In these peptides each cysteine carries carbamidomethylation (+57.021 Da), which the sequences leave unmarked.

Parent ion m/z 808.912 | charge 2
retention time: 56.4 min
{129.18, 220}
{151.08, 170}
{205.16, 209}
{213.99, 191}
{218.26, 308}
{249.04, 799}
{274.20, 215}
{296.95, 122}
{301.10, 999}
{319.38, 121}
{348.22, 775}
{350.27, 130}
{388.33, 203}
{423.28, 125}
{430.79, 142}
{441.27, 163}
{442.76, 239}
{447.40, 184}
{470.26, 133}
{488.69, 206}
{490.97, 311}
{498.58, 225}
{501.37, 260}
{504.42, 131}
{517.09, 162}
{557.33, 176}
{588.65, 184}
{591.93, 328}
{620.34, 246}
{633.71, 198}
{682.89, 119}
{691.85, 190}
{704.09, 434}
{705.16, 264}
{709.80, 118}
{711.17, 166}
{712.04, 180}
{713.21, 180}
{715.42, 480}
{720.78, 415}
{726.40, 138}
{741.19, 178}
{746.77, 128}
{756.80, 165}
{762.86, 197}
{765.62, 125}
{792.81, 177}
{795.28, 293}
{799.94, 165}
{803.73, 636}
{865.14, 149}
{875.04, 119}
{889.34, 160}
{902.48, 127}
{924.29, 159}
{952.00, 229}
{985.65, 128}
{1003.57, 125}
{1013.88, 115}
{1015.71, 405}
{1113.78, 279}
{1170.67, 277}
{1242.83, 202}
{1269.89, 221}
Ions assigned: 129.18 (y1-H2O), 249.04 (b2), 301.10 (y3), 348.22 (b3), 388.33 (y4), 447.40 (b4), 501.37 (y5), 504.42 (b5), 557.33 (y11^2), 715.42 (b7), 799.94 (parent-H2O^2), 902.48 (y9), 1003.57 (b10), 1113.78 (y11), 1170.67 (y12), 1269.89 (y13)
Candidate sequences:
1) TM(+15.99)VVGPNCAGIISPGK (prob. 0.99)
Modifications: oxidation on M2
Chemical formula: C68H117N19O22S2
Calculated mass: 1615.8062 Da
Matched intensity: 35%
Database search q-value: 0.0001
Precursor neutral mass: 1615.809 Da
Stretches of unproven order: T1-M2, P6-N7, C8-G10, P14-K16

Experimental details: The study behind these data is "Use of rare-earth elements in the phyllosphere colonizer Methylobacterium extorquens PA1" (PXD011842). Sample source (organism): Methylorubrum extorquens PA1. Enzyme: trypsin. Instrument: Orbitrap Fusion (fragmentation by HCD). Low-resolution MS/MS; allow 0.5 m/z on fragment masses.